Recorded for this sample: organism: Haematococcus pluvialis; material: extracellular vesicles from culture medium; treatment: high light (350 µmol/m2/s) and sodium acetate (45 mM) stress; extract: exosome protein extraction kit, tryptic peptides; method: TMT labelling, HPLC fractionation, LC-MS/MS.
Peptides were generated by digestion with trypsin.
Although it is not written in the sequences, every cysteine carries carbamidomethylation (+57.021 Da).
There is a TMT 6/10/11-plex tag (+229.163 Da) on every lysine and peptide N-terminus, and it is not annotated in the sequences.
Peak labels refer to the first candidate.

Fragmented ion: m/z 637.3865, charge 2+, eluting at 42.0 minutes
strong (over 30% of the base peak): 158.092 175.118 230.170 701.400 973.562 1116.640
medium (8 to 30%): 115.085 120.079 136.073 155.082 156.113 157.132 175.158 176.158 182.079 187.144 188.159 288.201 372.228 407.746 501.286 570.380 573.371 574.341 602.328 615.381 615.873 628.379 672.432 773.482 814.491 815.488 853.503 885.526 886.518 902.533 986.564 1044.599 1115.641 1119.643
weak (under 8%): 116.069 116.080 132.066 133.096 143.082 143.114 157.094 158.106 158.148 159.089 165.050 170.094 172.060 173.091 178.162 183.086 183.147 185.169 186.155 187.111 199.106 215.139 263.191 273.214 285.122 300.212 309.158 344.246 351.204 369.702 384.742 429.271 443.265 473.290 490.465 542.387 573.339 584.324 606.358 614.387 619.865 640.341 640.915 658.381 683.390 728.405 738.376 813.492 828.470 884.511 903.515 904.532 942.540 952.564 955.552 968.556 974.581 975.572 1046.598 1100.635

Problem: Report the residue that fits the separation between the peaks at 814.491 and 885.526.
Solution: The peaks are 71.035 apart, matching alanine (A) with residue mass 71.037.

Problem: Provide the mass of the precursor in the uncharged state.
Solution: 1272.758 Da, found by subtracting 1.00728 from the m/z and multiplying the difference by 2.

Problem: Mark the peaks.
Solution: y1 at 175.118; y2 at 288.201; y5 at 573.371; y6 at 672.432; y7 at 773.482; y8 at 902.533; y9 at 973.562; b3 at 501.286; b4 at 602.328; b5 at 701.400; b6 at 814.491; b7 at 885.526; b8 at 986.564; y1-NH3 at 158.092; y3-NH3 at 372.228; y4-NH3 at 443.265; y8-H2O at 884.511; y9-H2O at 955.552; b4-H2O at 584.324; b5-H2O at 683.390; b8-H2O at 968.556; a1 at 273.214; a2 at 344.246; a3 at 473.290; a4 at 574.341; parent-H2O++ at 628.379; cleaved tag at 230.170

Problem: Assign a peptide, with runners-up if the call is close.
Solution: AAETVLATLR [firm]

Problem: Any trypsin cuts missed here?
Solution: It has none.